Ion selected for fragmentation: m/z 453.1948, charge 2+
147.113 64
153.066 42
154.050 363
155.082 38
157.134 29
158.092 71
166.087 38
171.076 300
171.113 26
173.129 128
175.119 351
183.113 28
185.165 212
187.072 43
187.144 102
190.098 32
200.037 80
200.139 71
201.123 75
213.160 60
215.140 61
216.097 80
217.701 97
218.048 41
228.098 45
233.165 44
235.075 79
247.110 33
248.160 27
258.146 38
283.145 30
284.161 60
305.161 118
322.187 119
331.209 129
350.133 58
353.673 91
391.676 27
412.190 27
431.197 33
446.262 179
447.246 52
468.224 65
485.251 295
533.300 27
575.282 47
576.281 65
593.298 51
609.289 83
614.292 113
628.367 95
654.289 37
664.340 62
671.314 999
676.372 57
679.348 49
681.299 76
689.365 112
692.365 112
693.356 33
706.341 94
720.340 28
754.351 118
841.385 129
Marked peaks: {"y1-NH3": 158.092, "b2-CH4SO": 171.076, "y1": 175.119, "b3-CH4SO": 228.098, "b2": 235.075, "y2-NH3": 305.161, "y2": 322.187, "internal GEY": 350.133, "y3-NH3": 468.224, "y3": 485.251, "y4": 614.292, "y5-NH3": 654.289, "y5": 671.314, "y6-CH4SO": 754.351}
Proposed sequence: SM[Oxidation]GEYFR [99%]
Modifications: oxidation on M2; Elemental formula: C39H56N10O13S; Monoisotopic mass: 904.3749 Da; Explained intensity: 43%; Cleavages seen: 5 of 6; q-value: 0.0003; Protein match: ATP synthase F(1) complex subunit alpha, mitochondrial (ATP5F1A, P25705); Protein's organism: Homo sapiens; Termini: one end was not made by the enzyme; Order taken from the database: S1-M2

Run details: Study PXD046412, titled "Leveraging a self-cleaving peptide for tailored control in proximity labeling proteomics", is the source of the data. The sample is from Homo sapiens. Sample details: material: cells; extract: streptavidin pull-down of biotinylated proteins. Proteolysis was carried out with trypsin. For these measurements the instrument was Q Exactive HF. Where isotope peaks gave a fragment's charge, it was converted to its singly charged m/z.